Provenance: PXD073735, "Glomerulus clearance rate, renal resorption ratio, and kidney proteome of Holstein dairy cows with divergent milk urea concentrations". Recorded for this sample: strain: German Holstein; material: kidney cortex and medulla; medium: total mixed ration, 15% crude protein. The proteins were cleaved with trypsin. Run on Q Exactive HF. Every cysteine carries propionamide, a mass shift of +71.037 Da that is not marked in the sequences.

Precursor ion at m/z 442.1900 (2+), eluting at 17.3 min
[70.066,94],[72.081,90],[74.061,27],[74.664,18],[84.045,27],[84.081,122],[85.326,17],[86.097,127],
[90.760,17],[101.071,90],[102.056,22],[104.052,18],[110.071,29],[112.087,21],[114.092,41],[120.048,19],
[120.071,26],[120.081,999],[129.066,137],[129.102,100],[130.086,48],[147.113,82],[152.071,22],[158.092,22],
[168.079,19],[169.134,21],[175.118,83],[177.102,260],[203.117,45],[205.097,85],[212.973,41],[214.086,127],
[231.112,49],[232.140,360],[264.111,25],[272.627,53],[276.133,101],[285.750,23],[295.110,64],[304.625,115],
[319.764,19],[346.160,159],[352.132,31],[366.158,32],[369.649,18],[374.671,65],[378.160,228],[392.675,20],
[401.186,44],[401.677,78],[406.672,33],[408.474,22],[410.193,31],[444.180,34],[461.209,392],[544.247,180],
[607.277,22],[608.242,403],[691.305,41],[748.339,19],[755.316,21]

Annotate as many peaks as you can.
175.118	y1
232.140	y2
461.209	y4
608.242	y5
304.625	y5 2+
755.316	y6
378.160	y6 2+
406.672	y7 2+
129.066	b2
276.133	b3
158.092	y1-NH3
444.180	y4-NH3
544.247	y5-CH4SO
272.627	y5-CH4SO 2+
346.160	y6-CH4SO 2+
369.649	y6-NH3 2+
748.339	y7-CH4SO
374.671	y7-CH4SO 2+
101.071	a2
410.193	parent-CH4SO 2+
177.102	internal-GF-CO
205.097	internal-GF
295.110	internal-FM[Oxidation]
352.132	internal-GFM[Oxidation]
104.052	imm(M)
112.087	imm(R-NH3)
120.081	imm(F)

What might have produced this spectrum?
AGFM[Oxidation]NDGR
P(correct): 0.99

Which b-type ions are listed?
b2 and b3.